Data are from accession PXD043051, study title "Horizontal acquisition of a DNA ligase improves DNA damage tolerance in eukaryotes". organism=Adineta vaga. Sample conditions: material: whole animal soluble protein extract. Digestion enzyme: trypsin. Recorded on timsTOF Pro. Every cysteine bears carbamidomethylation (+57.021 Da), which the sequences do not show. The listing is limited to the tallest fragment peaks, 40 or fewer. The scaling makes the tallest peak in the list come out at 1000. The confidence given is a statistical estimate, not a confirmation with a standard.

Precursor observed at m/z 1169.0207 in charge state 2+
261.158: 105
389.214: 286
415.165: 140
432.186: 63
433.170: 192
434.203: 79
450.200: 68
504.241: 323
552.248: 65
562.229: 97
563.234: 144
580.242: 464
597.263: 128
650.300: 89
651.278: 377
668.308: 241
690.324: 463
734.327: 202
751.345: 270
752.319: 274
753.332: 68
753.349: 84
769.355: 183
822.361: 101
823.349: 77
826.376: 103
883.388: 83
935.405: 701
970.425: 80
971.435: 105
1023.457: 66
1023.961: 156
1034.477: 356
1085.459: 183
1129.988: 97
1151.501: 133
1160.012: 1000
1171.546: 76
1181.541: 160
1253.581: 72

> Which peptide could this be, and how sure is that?
QYGTFATGGSDAFVNMWDGANK
Assignment confidence: 99%

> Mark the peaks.
261.158: y2; 389.214: y4; 432.186: b4-H2O; 433.170: b4-NH3; 450.200: b4; 504.241: y5; 580.242: b5-NH3; 597.263: b5; 650.300: b6-H2O; 651.278: b6-NH3; 668.308: b6; 690.324: y6; 751.345: b7-H2O; 752.319: b7-NH3; 769.355: b7; 826.376: b8; 883.388: b9; 935.405: y8; 970.425: b10; 1023.457: y20++; 1023.961: y20++ iso1; 1034.477: y9; 1085.459: b11; 1160.012: parent-H2O++; 1181.541: y10

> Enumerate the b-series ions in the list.
b4, b5, b6, b7, b8, b9, b10 and b11.